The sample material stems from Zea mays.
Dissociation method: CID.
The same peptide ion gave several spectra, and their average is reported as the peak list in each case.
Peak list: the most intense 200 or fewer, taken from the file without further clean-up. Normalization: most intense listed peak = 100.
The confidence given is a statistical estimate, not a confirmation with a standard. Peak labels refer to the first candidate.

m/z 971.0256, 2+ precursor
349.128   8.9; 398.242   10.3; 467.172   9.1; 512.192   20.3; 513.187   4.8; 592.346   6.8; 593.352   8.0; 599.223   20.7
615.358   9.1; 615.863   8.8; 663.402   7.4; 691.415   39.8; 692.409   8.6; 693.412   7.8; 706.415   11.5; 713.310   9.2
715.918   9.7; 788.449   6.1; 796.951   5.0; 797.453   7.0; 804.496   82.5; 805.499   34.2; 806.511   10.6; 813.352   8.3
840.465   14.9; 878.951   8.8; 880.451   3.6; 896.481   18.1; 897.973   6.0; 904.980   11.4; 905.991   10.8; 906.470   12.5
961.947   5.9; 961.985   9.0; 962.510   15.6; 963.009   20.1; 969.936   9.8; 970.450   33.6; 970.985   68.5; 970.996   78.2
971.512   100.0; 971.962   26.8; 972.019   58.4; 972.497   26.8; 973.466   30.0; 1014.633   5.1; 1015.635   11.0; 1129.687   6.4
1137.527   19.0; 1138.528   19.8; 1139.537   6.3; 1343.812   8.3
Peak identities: y3 (349.13), y4 (512.19), y5 (599.22), y7 (813.35), y10 (1137.53), y16++ (878.95), b4 (398.24), b6 (592.35), b7 (691.42), b8 (804.50), b10 (1014.63), b12++ (615.36), b15++ (796.95), b16++ (840.47), b17++ (904.98), b13-NH3++ (663.40), b14-H2O++ (706.42), b15-NH3++ (788.45), b17-NH3++ (896.48), precursor-NH3++ (962.51), int(SYSE) (467.17), y4 M+1 (513.19), b12++ M+1 (615.86), b7 M+1 (692.41), b7 M+2 (693.41), b15++ M+1 (797.45), b8 M+1 (805.50), b8 M+2 (806.51), precursor-NH3++ M+1 (963.01), y10 M+1 (1138.53), y10 M+2 (1139.54)
First choice: LAGRPPVLPLNTLSYSEN [0.99]
Modifications: none; Elemental formula: C87H141N23O27; Cleavages seen: 13 of 17; Order not fixed by the main ion series: L1-A2, G3-R4, P9-L10